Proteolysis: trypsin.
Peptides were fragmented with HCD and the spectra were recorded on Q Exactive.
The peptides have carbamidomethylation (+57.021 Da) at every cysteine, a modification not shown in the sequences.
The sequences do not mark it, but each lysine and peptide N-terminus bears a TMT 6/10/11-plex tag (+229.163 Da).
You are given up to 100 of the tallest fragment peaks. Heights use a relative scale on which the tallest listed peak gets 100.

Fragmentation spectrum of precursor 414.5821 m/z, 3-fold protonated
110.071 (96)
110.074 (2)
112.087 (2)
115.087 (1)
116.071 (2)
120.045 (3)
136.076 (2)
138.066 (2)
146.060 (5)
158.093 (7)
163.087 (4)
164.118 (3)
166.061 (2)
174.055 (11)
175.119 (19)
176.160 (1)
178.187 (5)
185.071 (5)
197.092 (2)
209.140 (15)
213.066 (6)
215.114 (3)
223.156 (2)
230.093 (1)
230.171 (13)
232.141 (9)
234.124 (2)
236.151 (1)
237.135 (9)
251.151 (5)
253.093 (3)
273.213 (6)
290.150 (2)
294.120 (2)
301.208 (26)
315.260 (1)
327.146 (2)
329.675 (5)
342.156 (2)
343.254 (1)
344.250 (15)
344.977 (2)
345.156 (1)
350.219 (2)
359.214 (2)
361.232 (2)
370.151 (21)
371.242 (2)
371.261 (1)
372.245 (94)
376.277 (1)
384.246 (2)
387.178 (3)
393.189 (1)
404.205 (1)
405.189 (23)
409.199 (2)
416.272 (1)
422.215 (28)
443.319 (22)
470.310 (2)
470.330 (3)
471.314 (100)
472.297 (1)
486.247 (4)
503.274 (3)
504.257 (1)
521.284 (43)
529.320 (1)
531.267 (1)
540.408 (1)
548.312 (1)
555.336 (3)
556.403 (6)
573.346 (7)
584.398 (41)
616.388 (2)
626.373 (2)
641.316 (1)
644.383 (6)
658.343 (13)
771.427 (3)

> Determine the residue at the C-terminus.
Arginine (R).

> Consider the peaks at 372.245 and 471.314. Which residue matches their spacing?
With a residue mass of 99.068, valine (V) matches the gap of 99.069.

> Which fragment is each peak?
| m/z | ion |
|---|---|
| 110.071 | immonium H |
| 112.087 | immonium R-NH3 |
| 158.093 | y_1-NH3 |
| 175.119 | y_1 |
| 209.140 | HV-CO internal |
| 215.114 | y_2-NH3 |
| 223.156 | LH-CO internal |
| 230.171 | intact tag |
| 232.141 | y_2 |
| 237.135 | HV internal |
| 251.151 | LH internal |
| 273.213 | a_1 |
| 290.150 | VW[+3.9949] internal |
| 301.208 | b_1 |
| 329.675 | y_5^2 |
| 344.250 | a_2 |
| 350.219 | VLH internal |
| 361.232 | b_5^2 |
| 372.245 | b_2 |
| 404.205 | y_3-H2O |
| 405.189 | y_3-NH3 |
| 422.215 | y_3 |
| 443.319 | a_3 |
| 471.314 | b_3 |
| 503.274 | y_4-H2O |
| 504.257 | y_4-NH3 |
| 521.284 | y_4 |
| 556.403 | a_4 |
| 584.398 | b_4 |
| 641.316 | y_5-NH3 |
| 658.343 | y_5 |
| 771.427 | y_6 |

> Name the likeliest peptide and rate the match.
AAVLHVW[+3.9949]GR - probable, 90%